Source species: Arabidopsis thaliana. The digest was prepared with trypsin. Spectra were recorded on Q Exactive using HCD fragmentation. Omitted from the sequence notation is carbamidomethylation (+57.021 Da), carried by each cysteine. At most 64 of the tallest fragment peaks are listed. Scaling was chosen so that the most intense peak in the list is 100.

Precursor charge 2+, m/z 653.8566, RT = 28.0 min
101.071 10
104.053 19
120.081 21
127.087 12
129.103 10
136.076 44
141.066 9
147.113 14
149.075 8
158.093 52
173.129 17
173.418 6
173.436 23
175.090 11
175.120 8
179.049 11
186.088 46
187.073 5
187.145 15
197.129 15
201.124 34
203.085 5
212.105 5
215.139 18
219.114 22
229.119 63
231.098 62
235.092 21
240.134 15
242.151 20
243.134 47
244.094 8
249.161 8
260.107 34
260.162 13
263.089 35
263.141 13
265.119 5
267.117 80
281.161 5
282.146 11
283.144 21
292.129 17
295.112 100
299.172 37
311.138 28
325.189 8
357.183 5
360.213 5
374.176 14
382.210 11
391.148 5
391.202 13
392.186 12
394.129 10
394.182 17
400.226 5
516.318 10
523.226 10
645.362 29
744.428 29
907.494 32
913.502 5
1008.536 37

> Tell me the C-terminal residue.
Residue: lysine (K).

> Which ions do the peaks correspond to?
101.07 [immonium Q], 129.10 [y1-H2O], 136.08 [immonium Y], 147.11 [y1], 158.09 [a2], 186.09 [b2], 281.16 [b3-H2O], 282.15 [b3-NH3], 299.17 [b3], 374.18 [internal YVE-H2O], 382.21 [b4-H2O], 392.19 [internal YVE], 400.23 [b4], 516.32 [y4], 645.36 [y5], 744.43 [y6], 907.49 [y7], 1008.54 [y8]

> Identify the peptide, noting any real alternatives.
  NALTYVEQQIK, 99%

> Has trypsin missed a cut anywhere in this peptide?
No missed cleavages.